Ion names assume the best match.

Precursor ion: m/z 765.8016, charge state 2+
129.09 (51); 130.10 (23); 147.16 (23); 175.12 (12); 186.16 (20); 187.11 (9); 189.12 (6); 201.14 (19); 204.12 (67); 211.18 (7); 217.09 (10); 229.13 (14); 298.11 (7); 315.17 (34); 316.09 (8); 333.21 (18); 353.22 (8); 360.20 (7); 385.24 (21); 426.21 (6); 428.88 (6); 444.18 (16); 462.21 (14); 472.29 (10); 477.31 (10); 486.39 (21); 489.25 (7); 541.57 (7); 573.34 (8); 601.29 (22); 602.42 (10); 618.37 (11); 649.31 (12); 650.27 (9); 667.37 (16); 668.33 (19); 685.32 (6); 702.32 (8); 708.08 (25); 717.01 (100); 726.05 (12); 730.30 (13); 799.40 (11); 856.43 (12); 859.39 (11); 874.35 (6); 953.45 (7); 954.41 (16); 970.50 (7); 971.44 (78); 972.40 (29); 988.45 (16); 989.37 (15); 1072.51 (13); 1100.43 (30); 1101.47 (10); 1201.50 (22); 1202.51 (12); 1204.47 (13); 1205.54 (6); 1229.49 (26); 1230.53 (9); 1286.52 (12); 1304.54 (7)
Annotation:
m/z 717.01: precursor-H3PO4++
m/z 971.44: b9-H3PO4+
m/z 204.12: y2+
m/z 129.09: a1+
m/z 315.17: y3-H2O+
m/z 1100.43: b10-H3PO4+
m/z 972.40: b9-H3PO4+ isotope
m/z 1229.49: b11-H3PO4+
m/z 147.16: y1+
m/z 601.29: b5+
m/z 385.24: b3+
m/z 486.39: b9-H3PO4++
m/z 186.16: y2-H2O+
m/z 333.21: y3+
m/z 444.18: y4-H2O+ or a4+
m/z 954.41: b8+
m/z 462.21: y4+
m/z 730.30: b6+
m/z 856.43: b8-H3PO4+
m/z 1286.52: b12-H3PO4+
m/z 799.40: b7-H3PO4+
m/z 472.29: b4+
m/z 1101.47: b10-H3PO4+ isotope
m/z 602.42: b5+ isotope
m/z 1230.53: b11-H3PO4+ isotope
m/z 702.32: a6+
m/z 573.34: a5+
m/z 428.88: b8-H3PO4++
Top candidate: RVESEES(+79.97)GDEEGK - 90%
Molecular formula: C56H92N17O31P; Error: +0.2 ppm

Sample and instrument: This one is from Mus musculus. Data acquired on Orbitrap Fusion Lumos. Fragments were measured at unit resolution, so match them within 0.5 m/z.